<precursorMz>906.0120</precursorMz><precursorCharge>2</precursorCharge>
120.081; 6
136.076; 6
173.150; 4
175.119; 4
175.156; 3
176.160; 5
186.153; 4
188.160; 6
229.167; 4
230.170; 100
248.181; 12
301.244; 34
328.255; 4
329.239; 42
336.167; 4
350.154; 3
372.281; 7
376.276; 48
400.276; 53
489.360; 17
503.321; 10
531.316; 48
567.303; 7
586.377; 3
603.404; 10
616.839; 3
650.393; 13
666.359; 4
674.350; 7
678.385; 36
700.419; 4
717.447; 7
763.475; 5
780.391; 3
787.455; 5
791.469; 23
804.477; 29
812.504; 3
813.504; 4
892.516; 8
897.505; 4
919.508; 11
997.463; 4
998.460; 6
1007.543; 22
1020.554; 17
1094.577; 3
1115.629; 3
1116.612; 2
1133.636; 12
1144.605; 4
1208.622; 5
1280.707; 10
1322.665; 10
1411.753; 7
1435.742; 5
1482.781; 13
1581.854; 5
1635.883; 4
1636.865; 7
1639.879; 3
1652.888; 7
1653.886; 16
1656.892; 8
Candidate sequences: {"(+229.16)-VAMFLTDSNNIK(+229.16)": 0.99}
Modified residues: a TMT 6/10/11-plex tag on the N-terminus and a TMT 6/10/11-plex tag on K12
Calculated mass: 1810.0065 Da
Matched intensity: 81%
Backbone bonds with an ion: 11 of 11
Neutral mass: 1810.009 Da
Order not fixed by the main ion series: none
Fragment ions: 376.276 is y1; 489.360 is y2; 603.404 is y3; 717.447 is y4; 804.477 is y5; 919.508 is y6; 1020.554 is y7; 1133.636 is y8; 1280.707 is y9; 1411.753 is y10; 1482.781 is y11; 329.239 is b1; 400.276 is b2; 531.316 is b3; 678.385 is b4; 791.469 is b5; 892.516 is b6; 1007.543 is b7; 1094.577 is b8; 1208.622 is b9; 1322.665 is b10; 1435.742 is b11; 586.377 is y3-NH3; 700.419 is y4-NH3; 787.455 is y5-NH3; 1115.629 is y8-H2O; 1116.612 is y8-NH3; 301.244 is a1; 372.281 is a2; 503.321 is a3; 650.393 is a4; 763.475 is a5; 897.505 is precursor-NH3²⁺; 350.154 is internal AMF; 120.081 is immonium F; 230.170 is tag ion

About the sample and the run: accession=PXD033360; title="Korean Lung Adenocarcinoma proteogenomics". Sample origin: Homo sapiens. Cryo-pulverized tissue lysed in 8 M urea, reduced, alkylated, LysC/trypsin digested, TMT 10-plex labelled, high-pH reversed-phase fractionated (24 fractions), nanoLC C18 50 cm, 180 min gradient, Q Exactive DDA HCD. Recorded for this sample: material: lung tissue; clinical group: never-smoker lung adenocarcinoma without EGFR or ALK alteration; extract: tryptic peptides, high-pH reversed-phase fraction, global proteome; fraction: 23. The protease here was trypsin. Measured on Q Exactive (HCD).